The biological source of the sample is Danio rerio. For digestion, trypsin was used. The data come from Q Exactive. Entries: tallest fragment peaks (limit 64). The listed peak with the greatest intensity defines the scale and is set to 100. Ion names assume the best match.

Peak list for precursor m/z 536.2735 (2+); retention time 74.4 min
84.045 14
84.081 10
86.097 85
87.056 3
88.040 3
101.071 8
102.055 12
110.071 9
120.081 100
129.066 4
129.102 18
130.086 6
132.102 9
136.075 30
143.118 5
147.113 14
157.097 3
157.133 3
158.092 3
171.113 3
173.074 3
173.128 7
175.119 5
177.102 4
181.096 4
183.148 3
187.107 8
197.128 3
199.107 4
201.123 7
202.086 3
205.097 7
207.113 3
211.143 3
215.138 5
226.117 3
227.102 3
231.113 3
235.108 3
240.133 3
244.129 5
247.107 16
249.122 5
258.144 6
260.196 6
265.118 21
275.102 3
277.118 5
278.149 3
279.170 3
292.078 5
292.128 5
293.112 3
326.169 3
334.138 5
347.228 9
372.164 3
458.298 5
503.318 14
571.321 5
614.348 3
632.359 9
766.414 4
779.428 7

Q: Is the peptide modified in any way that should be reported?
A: None.

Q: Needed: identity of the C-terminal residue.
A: Residue: lysine (K).

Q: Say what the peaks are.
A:
* 147.113 = y1
* 260.196 = y2
* 347.228 = y3
* 503.318 = y5
* 632.359 = y6
* 779.428 = y7
* 293.112 = b2
* 129.102 = y1-H2O
* 130.086 = y1-NH3
* 215.138 = y4-NH3²⁺
* 614.348 = y6-H2O
* 275.102 = b2-H2O
* 102.055 = a1
* 265.118 = a2
* 157.097 = GV internal
* 173.128 = SI-CO internal
* 187.107 = VS internal
* 201.123 = SI internal
* 226.117 = GVS-H2O internal
* 244.129 = GVS internal
* 249.122 = FE-CO internal
* 277.118 = FE internal
* 334.138 = FEG internal
* 84.045 = imm(E-H2O)
* 84.081 = imm(K-NH3)
* 86.097 = imm(L/I)
* 120.081 = imm(F)
* 136.075 = imm(Y)

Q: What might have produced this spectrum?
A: EYFEGVSIK [confident]

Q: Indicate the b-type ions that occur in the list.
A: b2.

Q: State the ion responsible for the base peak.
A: Peak at m/z 120.081, assigned imm(F): the immonium ion of phenylalanine.

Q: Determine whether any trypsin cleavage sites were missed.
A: It has none.

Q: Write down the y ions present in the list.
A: y1, y2, y3, y5, y6 and y7.